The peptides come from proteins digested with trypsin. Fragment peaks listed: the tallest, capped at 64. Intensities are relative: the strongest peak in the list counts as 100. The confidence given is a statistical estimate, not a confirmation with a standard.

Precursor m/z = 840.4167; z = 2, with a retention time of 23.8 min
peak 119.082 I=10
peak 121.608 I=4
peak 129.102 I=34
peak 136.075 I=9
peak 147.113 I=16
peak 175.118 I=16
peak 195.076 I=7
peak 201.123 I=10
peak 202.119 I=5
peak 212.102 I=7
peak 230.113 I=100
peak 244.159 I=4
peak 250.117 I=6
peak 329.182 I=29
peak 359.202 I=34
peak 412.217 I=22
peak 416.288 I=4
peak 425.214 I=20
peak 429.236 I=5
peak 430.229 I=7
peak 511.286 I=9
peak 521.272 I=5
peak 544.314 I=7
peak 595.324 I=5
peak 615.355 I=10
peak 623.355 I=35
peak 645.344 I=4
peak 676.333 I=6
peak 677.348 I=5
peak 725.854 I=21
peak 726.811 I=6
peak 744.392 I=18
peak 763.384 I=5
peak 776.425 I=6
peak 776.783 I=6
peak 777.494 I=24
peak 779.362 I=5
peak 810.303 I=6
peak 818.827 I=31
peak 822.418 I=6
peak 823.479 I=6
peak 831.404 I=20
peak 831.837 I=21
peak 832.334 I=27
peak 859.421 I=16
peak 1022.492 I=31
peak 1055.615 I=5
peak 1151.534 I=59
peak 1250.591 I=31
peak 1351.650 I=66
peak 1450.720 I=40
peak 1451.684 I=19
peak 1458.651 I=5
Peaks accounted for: 136.08 is immonium Y, 175.12 is y1, 201.12 is VT internal, 202.12 is a2, 212.10 is b2-H2O, 230.11 is b2, 329.18 is b3, 359.20 is y3, 412.22 is b4-H2O, 429.24 is VTVE internal, 430.23 is b4, 511.29 is b5-H2O, 544.31 is y5, 615.36 is y6, 676.33 is y12++, 725.85 is y13++, 744.39 is y7, 831.40 is parent-H2O++, 859.42 is y8, 1022.49 is y9, 1151.53 is y10, 1250.59 is y11, 1351.65 is y12, 1450.72 is y13
Candidates:
* TQVTVEYDEAGKPSR, very high, 99%
Mods: none; Formula: C71H114N20O27; Monoisotopic mass: 1678.8162 Da; Precursor mass error: +1.6 ppm; Intensity explained: 63%; Cleavages seen: 11 of 14; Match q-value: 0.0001; Measured neutral mass: 1678.819 Da